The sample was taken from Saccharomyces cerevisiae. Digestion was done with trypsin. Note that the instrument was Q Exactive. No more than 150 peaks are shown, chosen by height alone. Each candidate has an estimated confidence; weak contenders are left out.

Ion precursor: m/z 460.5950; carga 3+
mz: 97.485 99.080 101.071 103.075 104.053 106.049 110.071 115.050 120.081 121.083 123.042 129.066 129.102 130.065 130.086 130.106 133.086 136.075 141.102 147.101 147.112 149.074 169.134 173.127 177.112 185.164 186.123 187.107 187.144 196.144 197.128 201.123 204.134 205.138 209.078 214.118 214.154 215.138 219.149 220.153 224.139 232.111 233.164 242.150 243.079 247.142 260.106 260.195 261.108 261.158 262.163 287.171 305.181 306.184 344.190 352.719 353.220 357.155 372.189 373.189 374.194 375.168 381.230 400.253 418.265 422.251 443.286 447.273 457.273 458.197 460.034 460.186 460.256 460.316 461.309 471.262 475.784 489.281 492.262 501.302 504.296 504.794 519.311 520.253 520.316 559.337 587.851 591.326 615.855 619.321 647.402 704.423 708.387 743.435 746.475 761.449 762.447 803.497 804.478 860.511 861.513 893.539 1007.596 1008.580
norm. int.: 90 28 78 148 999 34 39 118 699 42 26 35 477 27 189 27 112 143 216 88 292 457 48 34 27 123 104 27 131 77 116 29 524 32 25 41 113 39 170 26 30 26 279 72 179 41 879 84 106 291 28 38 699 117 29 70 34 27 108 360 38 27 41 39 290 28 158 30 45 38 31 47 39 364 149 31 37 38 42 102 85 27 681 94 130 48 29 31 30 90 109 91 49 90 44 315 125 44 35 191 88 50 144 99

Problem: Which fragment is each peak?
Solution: y1 +K 147.11; y2 +G 204.13; y3 +T 305.18; y4 +L 418.27; y5 +T 519.31; y6 +K 647.40; y7 +V 746.48; y8 +F 893.54; y8++ 447.27; b2 +GG 115.05; y1-H2O 129.10; y1-NH3 130.09; y2-H2O 186.12; y2-NH3 187.11; y3-H2O 287.17; y4-H2O 400.25; y4-NH3++ 201.12; y5-H2O 501.30; y10-NH3++ 559.34; int TL-CO 187.14; int TL-H2O 197.13; int QI-CO 214.15; int TL 215.14; int FV-CO 219.15; int MQ-CO 232.11; int IF-CO 233.16; int QI 242.15; int FV 247.14; int MQ 260.11; int IF 261.16; int MQI 373.19; int MQIF 520.25; imm Q 101.07; imm M 104.05; imm F 120.08; imm F isotope 121.08; y1-H2O isotope 130.11; y2 isotope 205.14; int FV-CO isotope 220.15; int MQ isotope 261.11; int IF isotope 262.16; y3 isotope 306.18; int MQI isotope 374.19; y5 isotope 520.32

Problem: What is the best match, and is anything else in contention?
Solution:
  GGMQIFVKTLTGK, almost certain

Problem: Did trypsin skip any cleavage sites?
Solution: The number of missed sites is 1: after K8.